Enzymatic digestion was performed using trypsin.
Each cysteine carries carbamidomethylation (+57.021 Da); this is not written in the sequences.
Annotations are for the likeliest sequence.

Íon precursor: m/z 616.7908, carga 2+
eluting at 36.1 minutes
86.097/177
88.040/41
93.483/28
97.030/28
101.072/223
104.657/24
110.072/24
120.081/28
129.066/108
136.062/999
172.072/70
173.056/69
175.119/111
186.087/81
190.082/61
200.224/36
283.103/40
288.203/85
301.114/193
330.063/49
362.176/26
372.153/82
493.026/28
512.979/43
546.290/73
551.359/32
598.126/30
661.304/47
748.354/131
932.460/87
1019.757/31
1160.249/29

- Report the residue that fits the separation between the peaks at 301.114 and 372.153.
  The interval measures 71.039 and matches alanine (A), residue mass 71.037.

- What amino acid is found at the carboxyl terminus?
  The residue is arginine (R).

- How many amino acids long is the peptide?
  Residues: 11.

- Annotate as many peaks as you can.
  175.119 y1, 288.203 y2, 546.290 y4, 748.354 y6, 932.460 y8, 173.056 b2, 301.114 b3, 372.153 b4, 283.103 b3-H2O, 88.040 a1, 86.097 imm L/I, 101.072 imm Q

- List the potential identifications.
  DGQALSDEEIR
How sure: 99%
Alternatives: none close

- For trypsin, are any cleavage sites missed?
  No, none.

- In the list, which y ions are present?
  y1, y2, y4, y6 and y8.